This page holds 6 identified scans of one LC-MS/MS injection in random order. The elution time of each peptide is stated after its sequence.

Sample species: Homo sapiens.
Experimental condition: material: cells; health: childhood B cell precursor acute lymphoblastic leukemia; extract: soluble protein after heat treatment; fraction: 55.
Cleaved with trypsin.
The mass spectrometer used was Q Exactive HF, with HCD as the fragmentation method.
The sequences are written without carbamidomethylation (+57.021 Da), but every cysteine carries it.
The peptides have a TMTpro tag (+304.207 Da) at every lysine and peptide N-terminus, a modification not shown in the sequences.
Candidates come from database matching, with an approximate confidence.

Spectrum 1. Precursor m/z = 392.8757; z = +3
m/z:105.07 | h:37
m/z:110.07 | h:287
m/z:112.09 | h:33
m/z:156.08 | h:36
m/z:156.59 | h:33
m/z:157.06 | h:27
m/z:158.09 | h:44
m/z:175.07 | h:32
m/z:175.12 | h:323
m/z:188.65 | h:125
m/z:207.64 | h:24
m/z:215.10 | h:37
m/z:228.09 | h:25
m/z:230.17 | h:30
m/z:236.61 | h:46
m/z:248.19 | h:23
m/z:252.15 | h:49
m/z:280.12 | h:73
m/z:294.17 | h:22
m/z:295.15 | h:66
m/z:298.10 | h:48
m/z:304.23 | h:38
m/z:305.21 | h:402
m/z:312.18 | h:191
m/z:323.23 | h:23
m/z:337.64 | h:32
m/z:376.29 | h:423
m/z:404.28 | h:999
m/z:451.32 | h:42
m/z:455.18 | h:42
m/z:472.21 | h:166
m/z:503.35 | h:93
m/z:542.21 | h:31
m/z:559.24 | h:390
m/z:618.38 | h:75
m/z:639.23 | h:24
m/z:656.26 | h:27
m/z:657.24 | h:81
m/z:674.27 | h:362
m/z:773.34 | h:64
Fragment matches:
110.07	immonium H
112.09	immonium R-NH3
156.59	y2 2+
158.09	y1-NH3
175.12	y1
215.10	int(VN[Deamidated])
228.09	y3-NH3 2+
236.61	y3 2+
280.12	y4 2+
294.17	y2-H2O
295.15	y2-NH3
298.10	int(CH)
305.21	whole tag
312.18	y2
337.64	y5 2+
376.29	a1
404.28	b1
455.18	y3-NH3
472.21	y3
503.35	b2
542.21	y4-NH3
559.24	y4
618.38	b3
656.26	y5-H2O
657.24	y5-NH3
674.27	y5
773.34	y6
Assignment: VVN[Deamidated]SCHR
Match probability: 0.99
RT (min): 17.6

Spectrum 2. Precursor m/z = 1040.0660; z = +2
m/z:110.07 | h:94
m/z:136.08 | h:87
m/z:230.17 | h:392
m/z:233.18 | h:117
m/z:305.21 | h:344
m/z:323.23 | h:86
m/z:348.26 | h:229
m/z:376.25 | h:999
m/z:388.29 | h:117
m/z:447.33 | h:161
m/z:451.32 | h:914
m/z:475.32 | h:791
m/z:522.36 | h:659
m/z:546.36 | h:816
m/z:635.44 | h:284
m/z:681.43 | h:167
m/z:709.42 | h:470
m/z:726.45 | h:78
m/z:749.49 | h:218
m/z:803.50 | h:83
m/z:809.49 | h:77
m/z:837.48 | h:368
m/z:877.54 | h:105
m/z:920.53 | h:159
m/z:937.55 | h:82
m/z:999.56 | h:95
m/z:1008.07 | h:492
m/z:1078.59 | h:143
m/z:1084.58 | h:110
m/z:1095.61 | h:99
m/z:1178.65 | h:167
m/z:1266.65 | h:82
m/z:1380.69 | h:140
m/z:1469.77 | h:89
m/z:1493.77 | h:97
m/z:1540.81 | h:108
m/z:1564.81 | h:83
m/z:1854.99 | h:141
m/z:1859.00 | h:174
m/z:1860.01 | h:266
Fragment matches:
136.08	immonium Y
305.21	whole tag
348.26	a1
376.25	b1
447.33	a2
451.32	y1
475.32	b2
522.36	y2
546.36	b3
635.44	y3
681.43	a4
709.42	b4
749.49	y4
809.49	a5
837.48	b5
877.54	y5
1008.07	precursor-CH4SO 2+
1078.59	y6-NH3
1095.61	y6
1178.65	y7-CH4SO
1266.65	b8-CH4SO
1380.69	b9-CH4SO
1469.77	y9-CH4SO
1493.77	b10-CH4SO
1540.81	y10-CH4SO
1564.81	b11-CH4SO
Assignment: AVAYQM[Oxidation]W[Dioxidation]QNLAK
Match probability: 0.90
RT (min): 52.2

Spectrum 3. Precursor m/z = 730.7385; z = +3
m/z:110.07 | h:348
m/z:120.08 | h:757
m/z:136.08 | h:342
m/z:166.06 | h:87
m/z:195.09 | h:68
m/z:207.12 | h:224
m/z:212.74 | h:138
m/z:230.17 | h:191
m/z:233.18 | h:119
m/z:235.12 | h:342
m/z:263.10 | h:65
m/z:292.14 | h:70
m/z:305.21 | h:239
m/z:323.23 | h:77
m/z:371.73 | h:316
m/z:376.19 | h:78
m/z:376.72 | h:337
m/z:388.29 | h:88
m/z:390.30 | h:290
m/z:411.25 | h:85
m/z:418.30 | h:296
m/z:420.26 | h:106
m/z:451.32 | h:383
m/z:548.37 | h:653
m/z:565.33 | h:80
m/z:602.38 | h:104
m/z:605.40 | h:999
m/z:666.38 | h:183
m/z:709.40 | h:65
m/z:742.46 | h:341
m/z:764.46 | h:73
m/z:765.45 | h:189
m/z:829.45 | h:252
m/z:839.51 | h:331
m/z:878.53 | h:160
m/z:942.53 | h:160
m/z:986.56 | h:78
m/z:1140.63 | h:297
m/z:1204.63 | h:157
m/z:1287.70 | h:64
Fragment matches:
110.07	immonium H
120.08	immonium F
136.08	immonium Y
195.09	int(HG)
207.12	int(PH-CO)
235.12	int(PH)
263.10	int(FD)
292.14	int(PHG)
305.21	whole tag
371.73	y4 2+
376.19	int(LFD)
390.30	a1
418.30	b1
420.26	y5 2+
451.32	y1
548.37	y2
565.33	b2
602.38	b3-CH4SO
605.40	y3
666.38	b3
709.40	precursor-CH4SO 3+
742.46	y4
765.45	b4-CH4SO
829.45	b4
839.51	y5
878.53	b5-CH4SO
942.53	b5
1140.63	b7-CH4SO
1204.63	b7
1287.70	b8-CH4SO
Assignment: IM[Oxidation]TYLFDFPHGPK
Match probability: 0.99
RT (min): 63.6

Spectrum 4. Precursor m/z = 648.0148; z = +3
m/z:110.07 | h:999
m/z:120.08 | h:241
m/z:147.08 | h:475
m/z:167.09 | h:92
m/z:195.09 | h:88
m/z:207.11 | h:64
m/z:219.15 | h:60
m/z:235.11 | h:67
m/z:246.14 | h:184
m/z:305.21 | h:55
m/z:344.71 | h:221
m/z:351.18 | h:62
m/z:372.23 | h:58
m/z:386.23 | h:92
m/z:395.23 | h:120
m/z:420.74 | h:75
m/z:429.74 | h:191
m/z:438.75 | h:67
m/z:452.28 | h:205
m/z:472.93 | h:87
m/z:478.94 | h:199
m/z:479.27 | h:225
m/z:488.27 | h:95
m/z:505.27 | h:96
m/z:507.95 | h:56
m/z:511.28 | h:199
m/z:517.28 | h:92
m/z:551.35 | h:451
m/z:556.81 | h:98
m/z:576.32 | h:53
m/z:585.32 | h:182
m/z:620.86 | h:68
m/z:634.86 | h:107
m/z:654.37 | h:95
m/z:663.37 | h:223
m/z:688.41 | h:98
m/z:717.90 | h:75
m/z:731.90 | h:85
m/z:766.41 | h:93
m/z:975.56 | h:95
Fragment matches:
110.07	immonium H
120.08	immonium F
147.08	y1
167.09	int(HG-CO)
195.09	int(HG)
207.11	int(SF-CO)
235.11	int(SF)
246.14	y2
305.21	whole tag
344.71	b3 2+
351.18	int(HGVG)
386.23	b4-H2O 2+
395.23	b4 2+
429.74	b5-H2O 2+
438.75	b5 2+
452.28	b1
479.27	b6-H2O 2+
551.35	b2
556.81	b7 2+
576.32	b8-H2O 2+
585.32	b8 2+
634.86	b9 2+
654.37	b10-H2O 2+
663.37	b10 2+
688.41	b3
731.90	b11 2+
766.41	b12-H2O 2+
975.56	b6
Assignment: FVHTSVHGVGHSFVQ
Match probability: 0.99
RT (min): 36.0

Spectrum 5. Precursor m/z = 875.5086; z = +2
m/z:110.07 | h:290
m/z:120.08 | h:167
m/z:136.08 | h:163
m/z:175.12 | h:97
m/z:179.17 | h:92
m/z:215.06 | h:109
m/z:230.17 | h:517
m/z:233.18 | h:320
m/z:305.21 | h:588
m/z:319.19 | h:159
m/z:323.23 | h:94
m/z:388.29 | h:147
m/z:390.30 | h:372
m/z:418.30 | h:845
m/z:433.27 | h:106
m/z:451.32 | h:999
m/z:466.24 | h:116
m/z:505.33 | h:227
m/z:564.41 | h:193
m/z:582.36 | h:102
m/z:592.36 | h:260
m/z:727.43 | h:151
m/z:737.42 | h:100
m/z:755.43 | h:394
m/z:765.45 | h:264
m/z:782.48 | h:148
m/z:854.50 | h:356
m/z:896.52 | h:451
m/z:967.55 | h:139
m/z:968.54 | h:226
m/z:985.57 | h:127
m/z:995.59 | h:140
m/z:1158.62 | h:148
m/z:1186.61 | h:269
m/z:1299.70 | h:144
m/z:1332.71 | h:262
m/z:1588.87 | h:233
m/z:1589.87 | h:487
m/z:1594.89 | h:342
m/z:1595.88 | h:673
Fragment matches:
136.08	immonium Y
305.21	whole tag
390.30	a1
418.30	b1
451.32	y1
505.33	b2
564.41	y2
592.36	b3
727.43	a4
737.42	b4-H2O
755.43	b4
765.45	y3-NH3
782.48	y3
854.50	b5
896.52	y4
968.54	b6
995.59	y5
1186.61	b7
1299.70	b8
1332.71	y8
Assignment: ISSYVNW[Dioxidation]IK
Match probability: 0.90
RT (min): 64.7

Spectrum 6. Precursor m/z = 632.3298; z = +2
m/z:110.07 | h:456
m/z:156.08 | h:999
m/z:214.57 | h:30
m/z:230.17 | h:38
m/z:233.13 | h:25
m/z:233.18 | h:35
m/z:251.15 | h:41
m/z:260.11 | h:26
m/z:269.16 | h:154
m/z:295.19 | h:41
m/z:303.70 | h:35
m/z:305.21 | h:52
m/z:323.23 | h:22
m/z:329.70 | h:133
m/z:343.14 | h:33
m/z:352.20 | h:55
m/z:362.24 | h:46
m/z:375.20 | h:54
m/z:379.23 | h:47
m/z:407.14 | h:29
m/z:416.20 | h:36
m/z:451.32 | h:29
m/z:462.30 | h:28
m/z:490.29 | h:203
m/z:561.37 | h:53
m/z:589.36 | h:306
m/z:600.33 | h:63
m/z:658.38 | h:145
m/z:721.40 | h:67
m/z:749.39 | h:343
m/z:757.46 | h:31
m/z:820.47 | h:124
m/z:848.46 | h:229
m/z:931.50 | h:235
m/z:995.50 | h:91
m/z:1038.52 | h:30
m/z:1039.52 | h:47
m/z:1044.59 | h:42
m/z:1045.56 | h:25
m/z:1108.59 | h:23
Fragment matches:
110.07	immonium H
156.08	y1
251.15	y2-H2O
260.11	int(VC)
269.16	y2
305.21	whole tag
352.20	y3-CH4SO
362.24	b1
407.14	int(CVM[Oxidation])
416.20	y3
462.30	a2
490.29	b2
561.37	a3
589.36	b3
600.33	precursor-CH4SO 2+
721.40	a4
749.39	b4
820.47	a5
848.46	b5
931.50	b6-CH4SO
995.50	b6
1044.59	b7-CH4SO
1108.59	b7
Assignment: GQVCVM[Oxidation]IH
Match probability: 0.99
RT (min): 35.9